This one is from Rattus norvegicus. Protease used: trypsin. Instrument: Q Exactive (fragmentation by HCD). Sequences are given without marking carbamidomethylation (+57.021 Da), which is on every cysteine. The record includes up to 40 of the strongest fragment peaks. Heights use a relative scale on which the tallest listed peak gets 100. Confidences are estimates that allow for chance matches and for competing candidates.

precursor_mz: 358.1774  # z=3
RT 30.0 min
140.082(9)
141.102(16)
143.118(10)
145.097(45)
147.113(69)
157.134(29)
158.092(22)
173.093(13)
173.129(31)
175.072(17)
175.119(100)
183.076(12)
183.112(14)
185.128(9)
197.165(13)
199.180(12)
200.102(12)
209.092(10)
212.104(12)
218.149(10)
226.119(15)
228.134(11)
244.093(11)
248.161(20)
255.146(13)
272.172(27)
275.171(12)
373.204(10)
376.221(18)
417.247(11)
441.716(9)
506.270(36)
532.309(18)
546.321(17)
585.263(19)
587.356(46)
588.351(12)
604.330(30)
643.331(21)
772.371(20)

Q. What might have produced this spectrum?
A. TAQEHSFPR
Posterior probability: 99%

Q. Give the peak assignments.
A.
175.119 y1 +R
272.172 y2 +P
506.270 y4 +SF
643.331 y5 +H
772.371 y6 +E
173.093 b2 +TA
158.092 y1-NH3
255.146 y2-NH3
441.716 y7-H2O++
145.097 a2